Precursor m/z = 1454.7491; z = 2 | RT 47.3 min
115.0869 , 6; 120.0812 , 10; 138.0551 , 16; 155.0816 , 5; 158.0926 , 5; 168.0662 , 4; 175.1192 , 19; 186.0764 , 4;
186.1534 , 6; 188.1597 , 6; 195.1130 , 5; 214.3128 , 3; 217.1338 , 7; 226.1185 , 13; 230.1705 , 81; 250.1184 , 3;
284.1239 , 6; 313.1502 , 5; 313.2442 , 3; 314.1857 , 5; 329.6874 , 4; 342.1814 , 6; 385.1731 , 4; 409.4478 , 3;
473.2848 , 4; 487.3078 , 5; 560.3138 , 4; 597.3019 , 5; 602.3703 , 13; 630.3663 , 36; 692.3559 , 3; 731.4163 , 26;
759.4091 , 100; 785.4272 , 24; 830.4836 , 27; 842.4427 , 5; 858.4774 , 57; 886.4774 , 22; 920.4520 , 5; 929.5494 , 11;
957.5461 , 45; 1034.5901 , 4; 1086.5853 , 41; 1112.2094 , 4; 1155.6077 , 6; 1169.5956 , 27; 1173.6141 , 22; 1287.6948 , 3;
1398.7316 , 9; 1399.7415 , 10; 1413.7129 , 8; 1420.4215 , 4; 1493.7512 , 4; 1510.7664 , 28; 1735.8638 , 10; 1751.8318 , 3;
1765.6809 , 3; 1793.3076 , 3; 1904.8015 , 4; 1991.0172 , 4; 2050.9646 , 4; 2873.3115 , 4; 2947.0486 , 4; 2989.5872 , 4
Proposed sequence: [Acetyl]-TEK[TMT6plex]EVVESPQPPFPGETPQSGLQR - 0.99
Formula: C125[13C]4H203N32[15N]O43 | Calculated mass: 2907.4817 Da | Precursor mass error: +0.7 ppm | Bond coverage: 14 of 23 | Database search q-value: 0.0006 | Measured neutral mass: 2907.484 Da | Stretches of unproven order: T1-K3, P9-Q10, P12-F13, P14-E16, P18-Q19, G21-Q23
Peak labels: 759.4091 is b4, 230.1705 is cleaved tag, 858.4774 is b5, 957.5461 is b6, 1086.5853 is b7, 630.3663 is b3, 1510.7664 is y14, 830.4836 is a5, 1169.5956 is y11, 731.4163 is a4, 785.4272 is y7, 1173.6141 is b8, 886.4774 is y8, 175.1192 is y1, 602.3703 is a3, 226.1185 is internal PQ, 929.5494 is a6, 1735.8638 is y16, 120.0812 is Imm-F, 1399.7415 is b10 13C, 1398.7316 is b10, 1413.7129 is y13, 342.1814 is internal PPF, 284.1239 is internal PGE, 1155.6077 is b8-H2O, 487.3078 is internal EK[TMT6plex], 155.0816 is internal PG, 313.1502 is internal SPQ, 158.0926 is y1-NH3, 195.1130 is internal PP, 385.1731 is internal PGET, 1493.7512 is y14-NH3, 473.2848 is y4, 560.3138 is y5

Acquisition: Sample species: Mus musculus. Sample details: strain: C57BL/6 background; material: tibialis anterior muscle; health: mixed: healthy and Duchenne muscular dystrophy models; multiplexed genotypes: wild type, mdx, mdx52 (3 mice each); fraction: IEF fraction 22. The peptides result from digestion with trypsin. How were the spectra acquired? On Q Exactive, using HCD.